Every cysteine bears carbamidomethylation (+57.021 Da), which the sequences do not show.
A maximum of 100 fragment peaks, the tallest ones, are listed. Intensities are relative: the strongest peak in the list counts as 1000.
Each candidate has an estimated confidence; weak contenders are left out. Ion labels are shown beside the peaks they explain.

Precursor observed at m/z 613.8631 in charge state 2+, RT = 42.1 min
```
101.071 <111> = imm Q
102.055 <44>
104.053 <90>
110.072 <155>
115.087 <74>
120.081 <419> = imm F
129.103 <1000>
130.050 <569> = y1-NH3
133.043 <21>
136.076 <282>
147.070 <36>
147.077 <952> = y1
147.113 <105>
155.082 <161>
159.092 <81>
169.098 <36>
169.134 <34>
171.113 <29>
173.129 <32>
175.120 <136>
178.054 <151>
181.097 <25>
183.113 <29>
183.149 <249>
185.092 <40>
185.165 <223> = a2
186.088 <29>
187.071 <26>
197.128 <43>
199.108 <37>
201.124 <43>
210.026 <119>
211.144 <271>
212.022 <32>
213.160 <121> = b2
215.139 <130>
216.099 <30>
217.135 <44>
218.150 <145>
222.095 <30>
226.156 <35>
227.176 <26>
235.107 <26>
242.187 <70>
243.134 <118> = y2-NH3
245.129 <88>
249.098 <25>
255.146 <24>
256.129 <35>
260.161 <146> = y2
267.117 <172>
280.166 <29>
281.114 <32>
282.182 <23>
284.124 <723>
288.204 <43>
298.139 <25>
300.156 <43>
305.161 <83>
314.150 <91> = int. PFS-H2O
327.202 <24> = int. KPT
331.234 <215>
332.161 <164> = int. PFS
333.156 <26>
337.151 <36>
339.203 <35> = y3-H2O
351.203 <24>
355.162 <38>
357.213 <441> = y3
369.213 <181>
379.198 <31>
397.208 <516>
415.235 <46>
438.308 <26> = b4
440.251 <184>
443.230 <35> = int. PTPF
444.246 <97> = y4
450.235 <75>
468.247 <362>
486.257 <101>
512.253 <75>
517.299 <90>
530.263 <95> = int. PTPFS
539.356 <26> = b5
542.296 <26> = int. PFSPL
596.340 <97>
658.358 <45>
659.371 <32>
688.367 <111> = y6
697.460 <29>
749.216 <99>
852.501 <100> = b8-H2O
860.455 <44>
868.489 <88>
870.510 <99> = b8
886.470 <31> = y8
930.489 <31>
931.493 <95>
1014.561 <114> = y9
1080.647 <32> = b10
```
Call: VLKPTPFSPLQ - firm, 99%
Monoisotopic mass: 1225.7071 Da
Explained intensity: 35%
Bonds covered: 8 of 10
Neutral mass: 1225.712 Da
Residues the ladder does not order: V1-L2, P6-F7

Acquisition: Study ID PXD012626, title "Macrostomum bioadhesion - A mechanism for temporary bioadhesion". Organism: Macrostomum lignano. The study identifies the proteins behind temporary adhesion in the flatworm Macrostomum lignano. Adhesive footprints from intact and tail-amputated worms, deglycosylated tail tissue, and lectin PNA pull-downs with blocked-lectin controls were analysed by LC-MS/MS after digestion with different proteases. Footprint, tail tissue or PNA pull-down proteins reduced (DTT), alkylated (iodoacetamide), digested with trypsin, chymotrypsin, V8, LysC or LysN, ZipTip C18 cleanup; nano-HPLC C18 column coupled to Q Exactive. Conditions of this sample: strain: DV1; material: tail tissue; extract: deglycosylated. Enzymatic digestion was performed using trypsin. Mass spectrometer Q Exactive, fragmentation HCD.